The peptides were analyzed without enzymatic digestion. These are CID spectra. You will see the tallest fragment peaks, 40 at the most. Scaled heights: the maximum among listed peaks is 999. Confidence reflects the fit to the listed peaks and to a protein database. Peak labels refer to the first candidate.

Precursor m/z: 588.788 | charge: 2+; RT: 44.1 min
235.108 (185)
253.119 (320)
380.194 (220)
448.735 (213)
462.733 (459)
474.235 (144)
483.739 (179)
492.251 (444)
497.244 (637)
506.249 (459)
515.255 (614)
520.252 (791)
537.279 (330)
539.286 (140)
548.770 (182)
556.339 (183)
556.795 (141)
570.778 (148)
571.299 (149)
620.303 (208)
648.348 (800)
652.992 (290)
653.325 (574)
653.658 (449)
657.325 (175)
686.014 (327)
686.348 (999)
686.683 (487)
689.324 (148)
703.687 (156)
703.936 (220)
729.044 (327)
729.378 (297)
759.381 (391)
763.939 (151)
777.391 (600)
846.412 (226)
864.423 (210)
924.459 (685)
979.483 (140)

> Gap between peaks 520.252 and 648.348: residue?
The separation is 128.096, consistent with lysine (K) at residue mass 128.095.

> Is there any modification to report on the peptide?
The answer is no.

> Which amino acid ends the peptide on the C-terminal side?
The residue is phenylalanine (F).

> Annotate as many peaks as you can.
253.12 y2 | 657.33 y5 | 520.25 b4 | 648.35 b5 | 777.39 b6 | 924.46 b7 | 462.73 b7++ | 506.25 b8++ | 235.11 y2-H2O | 759.38 b6-H2O | 380.19 b6-H2O++ | 497.24 b8-H2O++

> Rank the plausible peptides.
SRFEKEFSF
Certainty: high, 99%

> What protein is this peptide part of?
Pericentrin (PCNT, O95613), residues 1289 to 1297.

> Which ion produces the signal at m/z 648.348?
At m/z 648.348 the ion is b5, which denotes the first 5 residues (SRFEK), charge 1+.

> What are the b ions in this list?
b4, b5, b6, b7 and b8.